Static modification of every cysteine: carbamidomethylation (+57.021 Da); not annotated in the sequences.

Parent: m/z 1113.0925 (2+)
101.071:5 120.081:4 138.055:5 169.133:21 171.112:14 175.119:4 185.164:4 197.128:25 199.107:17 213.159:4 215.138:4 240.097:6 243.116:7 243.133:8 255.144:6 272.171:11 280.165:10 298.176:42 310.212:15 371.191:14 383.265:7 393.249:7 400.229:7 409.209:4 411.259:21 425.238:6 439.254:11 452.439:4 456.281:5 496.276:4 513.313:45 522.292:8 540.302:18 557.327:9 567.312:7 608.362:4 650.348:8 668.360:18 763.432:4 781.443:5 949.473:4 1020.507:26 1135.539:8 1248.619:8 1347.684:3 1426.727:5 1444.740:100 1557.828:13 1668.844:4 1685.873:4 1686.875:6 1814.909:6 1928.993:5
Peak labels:
175.119,y1 +R
272.171,y2 +P
400.229,y4 +GA
513.313,y5 +L
949.473,y9
1020.507,y10 +A
1135.539,y11 +D
1248.619,y12 +L
1347.684,y13 +V
1444.740,y14 +P
1557.828,y15 +L
1685.873,y16 +Q
1814.909,y17 +E
199.107,b2 +TP
298.176,b3 +V
411.259,b4 +L
540.302,b5 +E
668.360,b6 +Q
781.443,b7 +L
255.144,y2-NH3
1426.727,y14-H2O
1668.844,y16-NH3
280.165,b3-H2O
393.249,b4-H2O
522.292,b5-H2O
650.348,b6-H2O
763.432,b7-H2O
171.112,a2
383.265,a4
169.133,int. PV-CO
185.164,int. VL-CO
197.128,int. PV
213.159,int. VL
215.138,int. LE-CO
243.133,int. LE
310.212,int. PVL
371.191,int. LEQ
425.238,int. PVLD
439.254,int. PVLE
496.276,int. PVLDA
567.312,int. PVLEQ
101.071,Q immonium
120.081,F immonium
1686.875,y16 M+1
Proposed peptide: TPVLEQLPVLDASFSDLGAPR
Confidence: 99%
Modifications: none; Precursor mass error: -1.6 ppm; Intensity explained: 92%; Cleavages seen: 15 of 20; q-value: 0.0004; Species: Equus caballus; Residues the ladder does not order: T1-P2, S13-D16, G18-A19

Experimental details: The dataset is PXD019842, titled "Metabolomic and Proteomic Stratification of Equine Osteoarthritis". The biological source of the sample is Equus caballus. Proteins were digested with trypsin. The mass spectrometer was Q Exactive.